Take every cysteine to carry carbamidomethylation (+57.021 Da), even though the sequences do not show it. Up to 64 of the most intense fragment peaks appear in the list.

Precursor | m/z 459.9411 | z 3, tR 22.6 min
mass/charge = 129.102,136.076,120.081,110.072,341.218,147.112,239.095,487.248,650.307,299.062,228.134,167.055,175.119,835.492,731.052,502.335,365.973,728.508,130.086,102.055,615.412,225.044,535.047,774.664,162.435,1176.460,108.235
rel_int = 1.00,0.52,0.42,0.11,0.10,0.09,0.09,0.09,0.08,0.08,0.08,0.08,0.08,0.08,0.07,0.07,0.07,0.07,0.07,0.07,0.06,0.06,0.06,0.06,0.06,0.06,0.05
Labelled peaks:
* 147.112 = y1
* 502.335 = y4
* 615.412 = y5
* 728.508 = y6
* 487.248 = b5
* 650.307 = b6
* 129.102 = y1-H2O
* 130.086 = y1-NH3
* 341.218 = internal-IIN
* 136.076 = Y immonium
Ranking:
- KSDGVYIINLKK, 0.90
Modified residues: none; Elemental formula: C63H108N16O18; Mass error: -0.9 ppm; Bonds covered: 5 of 11; Neutral mass: 1376.801 Da; Stretches of unproven order: K1-V5, N9-K11

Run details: Sample from Salmo salar. Recorded for this sample: material: skin mucus; time: 7 weeks of feeding. Proteins were digested with trypsin. Instrument: Q Exactive, HCD.